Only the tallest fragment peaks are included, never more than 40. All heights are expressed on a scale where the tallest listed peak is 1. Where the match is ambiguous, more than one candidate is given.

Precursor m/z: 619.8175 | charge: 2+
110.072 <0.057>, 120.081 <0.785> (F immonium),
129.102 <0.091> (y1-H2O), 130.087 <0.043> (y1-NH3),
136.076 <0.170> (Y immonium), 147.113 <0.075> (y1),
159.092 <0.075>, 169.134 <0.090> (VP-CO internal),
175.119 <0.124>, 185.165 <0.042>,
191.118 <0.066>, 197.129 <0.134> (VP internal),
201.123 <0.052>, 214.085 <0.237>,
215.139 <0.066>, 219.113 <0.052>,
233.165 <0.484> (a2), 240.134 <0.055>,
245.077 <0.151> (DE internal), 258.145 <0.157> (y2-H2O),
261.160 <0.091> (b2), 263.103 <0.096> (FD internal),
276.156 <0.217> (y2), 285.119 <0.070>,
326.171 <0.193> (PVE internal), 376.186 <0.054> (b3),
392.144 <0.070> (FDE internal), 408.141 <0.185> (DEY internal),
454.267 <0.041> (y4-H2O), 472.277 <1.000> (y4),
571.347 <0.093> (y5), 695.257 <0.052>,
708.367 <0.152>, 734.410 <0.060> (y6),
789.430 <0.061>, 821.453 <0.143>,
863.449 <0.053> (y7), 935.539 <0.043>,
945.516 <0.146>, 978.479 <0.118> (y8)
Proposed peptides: {"IFDEYVPVEK": "almost certain, 99%"}
Precursor mass error: -2.1 ppm; Explained intensity: 75%; Cleavages seen: 7 of 9; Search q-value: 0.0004; Order not fixed by the main ion series: I1-F2, P7-V8

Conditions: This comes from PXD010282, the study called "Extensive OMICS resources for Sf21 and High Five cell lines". Species listed for the study: Spodoptera frugiperda and Trichoplusia ni. Proteolysis: trypsin. Fragment peaks have been charge-reduced to 1+ wherever their charge could be determined.